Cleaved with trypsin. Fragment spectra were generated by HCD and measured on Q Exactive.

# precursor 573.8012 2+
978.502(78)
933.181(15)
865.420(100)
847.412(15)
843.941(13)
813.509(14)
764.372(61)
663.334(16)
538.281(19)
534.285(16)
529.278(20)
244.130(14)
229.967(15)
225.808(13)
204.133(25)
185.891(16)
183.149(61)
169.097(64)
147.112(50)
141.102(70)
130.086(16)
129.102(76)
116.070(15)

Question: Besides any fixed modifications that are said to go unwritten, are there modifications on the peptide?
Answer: No modifications to list.

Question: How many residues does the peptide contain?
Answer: 11 residues long.

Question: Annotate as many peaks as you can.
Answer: 147.112 is y1, 534.285 is y5, 663.334 is y6, 764.372 is y7, 865.420 is y8, 978.502 is y9, 538.281 is y10²⁺, 169.097 is b2, 129.102 is y1-H2O, 130.086 is y1-NH3, 847.412 is y8-H2O, 529.278 is y10-H2O²⁺, 141.102 is a2

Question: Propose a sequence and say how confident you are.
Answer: APLTTESATQK - 0.99

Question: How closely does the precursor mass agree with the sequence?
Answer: The m/z should be 573.8037 in theory, so the error is -4.3 ppm.

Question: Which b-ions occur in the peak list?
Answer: b2.